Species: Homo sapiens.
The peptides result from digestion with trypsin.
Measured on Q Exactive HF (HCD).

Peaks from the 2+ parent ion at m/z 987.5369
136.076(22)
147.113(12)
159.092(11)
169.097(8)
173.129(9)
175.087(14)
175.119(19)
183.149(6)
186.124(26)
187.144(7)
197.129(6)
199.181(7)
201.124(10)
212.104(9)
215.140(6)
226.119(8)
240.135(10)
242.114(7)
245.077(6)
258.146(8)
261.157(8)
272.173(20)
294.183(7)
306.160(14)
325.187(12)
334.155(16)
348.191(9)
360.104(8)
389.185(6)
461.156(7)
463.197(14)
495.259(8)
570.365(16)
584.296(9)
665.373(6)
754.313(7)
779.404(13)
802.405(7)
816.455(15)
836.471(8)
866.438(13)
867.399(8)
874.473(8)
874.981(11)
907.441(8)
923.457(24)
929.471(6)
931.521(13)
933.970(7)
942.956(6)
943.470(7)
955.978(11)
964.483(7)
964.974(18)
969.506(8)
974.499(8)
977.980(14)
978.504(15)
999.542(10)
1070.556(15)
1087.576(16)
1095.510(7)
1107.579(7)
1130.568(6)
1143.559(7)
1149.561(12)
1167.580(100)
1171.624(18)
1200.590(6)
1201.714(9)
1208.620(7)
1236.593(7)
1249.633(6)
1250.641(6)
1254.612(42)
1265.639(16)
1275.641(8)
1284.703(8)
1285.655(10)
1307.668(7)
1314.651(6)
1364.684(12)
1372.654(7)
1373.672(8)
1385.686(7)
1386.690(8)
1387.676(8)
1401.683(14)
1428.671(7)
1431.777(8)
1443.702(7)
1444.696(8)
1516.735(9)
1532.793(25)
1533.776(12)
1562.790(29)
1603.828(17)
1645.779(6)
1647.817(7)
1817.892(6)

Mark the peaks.
y1 175.12, y2 272.17, y7 836.47, y8 999.54, y10 1171.62, y11 1284.70, y12 1431.78, y14 1603.83, b3 258.15, b12 1275.64, b3-18 240.14, b13-18 1314.65, imm(Y) 136.08

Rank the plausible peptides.
GSLLGDFLTAYHGLEKPR
Confidence: 90%
Competing matches: none close

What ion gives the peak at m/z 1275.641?
You are looking at b12 at m/z 1275.641, which corresponds to the first 12 residues (GSLLGDFLTAYH), charge 1+.

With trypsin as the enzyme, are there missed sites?
Missed cleavages: none.